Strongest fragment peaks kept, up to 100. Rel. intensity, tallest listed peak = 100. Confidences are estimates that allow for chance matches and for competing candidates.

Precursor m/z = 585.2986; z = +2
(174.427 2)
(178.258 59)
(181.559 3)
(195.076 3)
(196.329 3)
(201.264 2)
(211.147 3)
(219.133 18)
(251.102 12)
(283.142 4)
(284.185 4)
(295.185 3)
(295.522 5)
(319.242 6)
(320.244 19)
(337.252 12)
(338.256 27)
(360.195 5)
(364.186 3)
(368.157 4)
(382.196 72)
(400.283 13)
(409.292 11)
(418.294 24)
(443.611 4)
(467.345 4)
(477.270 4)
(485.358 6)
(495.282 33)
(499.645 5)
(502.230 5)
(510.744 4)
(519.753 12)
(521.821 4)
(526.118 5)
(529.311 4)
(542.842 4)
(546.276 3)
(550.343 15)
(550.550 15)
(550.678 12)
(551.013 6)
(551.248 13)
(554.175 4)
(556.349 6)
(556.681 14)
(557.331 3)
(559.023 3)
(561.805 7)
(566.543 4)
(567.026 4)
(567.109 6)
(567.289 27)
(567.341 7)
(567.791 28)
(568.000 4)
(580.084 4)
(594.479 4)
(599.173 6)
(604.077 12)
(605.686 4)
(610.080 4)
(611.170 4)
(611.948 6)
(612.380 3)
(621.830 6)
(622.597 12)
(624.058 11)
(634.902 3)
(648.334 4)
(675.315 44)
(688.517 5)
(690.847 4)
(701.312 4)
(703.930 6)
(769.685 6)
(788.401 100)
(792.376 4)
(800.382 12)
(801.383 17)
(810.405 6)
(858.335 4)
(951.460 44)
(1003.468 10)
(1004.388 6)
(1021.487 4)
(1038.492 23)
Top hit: VLM[Oxidation]WEIYSL
Certainty: very strong
Close rivals: none found
PTMs: oxidation on M3
Monoisotopic mass: 1168.5838 Da
Share of listed intensity explained: 37%
Bond coverage: 6 of 8
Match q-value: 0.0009
Measured neutral mass: 1168.583 Da
Order not shown by the fragments: V1-M3
Identified fragments:
219.133	y2
360.195	b3
364.186	y3-H2O
382.196	y3
477.270	y4-H2O
495.282	y4
546.276	b4
675.315	b5
788.401	b6
810.405	y6
951.460	b7
1038.492	b8

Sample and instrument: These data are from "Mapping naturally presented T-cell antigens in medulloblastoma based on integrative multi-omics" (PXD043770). The biological source of the sample is Homo sapiens. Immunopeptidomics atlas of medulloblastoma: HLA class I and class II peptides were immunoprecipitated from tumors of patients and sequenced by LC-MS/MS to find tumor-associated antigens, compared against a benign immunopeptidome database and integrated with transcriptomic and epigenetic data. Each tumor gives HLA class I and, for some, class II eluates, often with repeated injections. Sample conditions: material: brain tumor tissue; clinical group: medulloblastoma; extract: HLA class I immunoprecipitation (W6/32). The samples were not digested with a protease. Instrument used: Orbitrap Fusion Lumos. Fragmentation used: CID.